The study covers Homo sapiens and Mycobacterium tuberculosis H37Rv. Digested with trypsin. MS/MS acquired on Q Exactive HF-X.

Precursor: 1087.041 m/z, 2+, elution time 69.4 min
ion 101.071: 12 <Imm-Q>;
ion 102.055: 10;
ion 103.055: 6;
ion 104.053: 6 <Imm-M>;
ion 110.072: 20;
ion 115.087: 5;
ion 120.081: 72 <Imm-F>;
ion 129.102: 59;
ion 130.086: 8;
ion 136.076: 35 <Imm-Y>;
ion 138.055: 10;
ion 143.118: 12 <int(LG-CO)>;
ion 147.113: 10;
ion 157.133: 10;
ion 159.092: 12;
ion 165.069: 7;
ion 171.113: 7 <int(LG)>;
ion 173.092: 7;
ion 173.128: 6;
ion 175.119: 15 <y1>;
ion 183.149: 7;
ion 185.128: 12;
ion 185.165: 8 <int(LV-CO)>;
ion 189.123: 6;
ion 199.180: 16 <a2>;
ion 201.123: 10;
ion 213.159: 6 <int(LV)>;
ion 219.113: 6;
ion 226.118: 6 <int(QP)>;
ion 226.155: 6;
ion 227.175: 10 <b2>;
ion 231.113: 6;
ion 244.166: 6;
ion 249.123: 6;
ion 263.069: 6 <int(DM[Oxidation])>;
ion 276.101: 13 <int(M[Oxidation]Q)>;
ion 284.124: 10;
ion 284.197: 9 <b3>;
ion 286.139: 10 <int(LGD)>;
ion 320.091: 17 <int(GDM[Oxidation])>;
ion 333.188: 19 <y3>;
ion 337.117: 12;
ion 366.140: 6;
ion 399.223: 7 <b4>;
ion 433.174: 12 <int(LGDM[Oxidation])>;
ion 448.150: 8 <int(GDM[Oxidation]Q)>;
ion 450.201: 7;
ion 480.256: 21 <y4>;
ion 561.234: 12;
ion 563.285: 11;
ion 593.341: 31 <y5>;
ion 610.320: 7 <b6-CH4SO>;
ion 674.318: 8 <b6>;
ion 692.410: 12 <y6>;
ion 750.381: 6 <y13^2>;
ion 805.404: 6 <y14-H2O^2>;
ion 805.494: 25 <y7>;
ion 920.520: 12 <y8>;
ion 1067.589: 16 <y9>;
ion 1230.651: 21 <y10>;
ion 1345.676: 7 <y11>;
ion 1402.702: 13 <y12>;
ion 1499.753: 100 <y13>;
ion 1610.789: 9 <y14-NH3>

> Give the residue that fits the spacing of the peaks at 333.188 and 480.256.
Subtraction gives 147.068, which matches the residue mass of phenylalanine (F) (147.068).

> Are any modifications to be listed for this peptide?
Yes. On the peptide: oxidation on M5.

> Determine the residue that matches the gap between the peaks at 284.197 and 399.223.
Taking the difference yields 115.026, in agreement with aspartate (D), residue mass 115.027.

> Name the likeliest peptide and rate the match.
ILGDM[Oxidation]QPGDYFDLVLFGTR
Probability: 0.99
Also possible: none

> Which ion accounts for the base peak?
The identity of the m/z 1499.753 peak is y13: the last 13 residues (PGDYFDLVLFGTR), charge 1+.

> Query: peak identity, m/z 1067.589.
The peak at m/z 1067.589 is the ion y9, which here means the last 9 residues (FDLVLFGTR), charge 1+.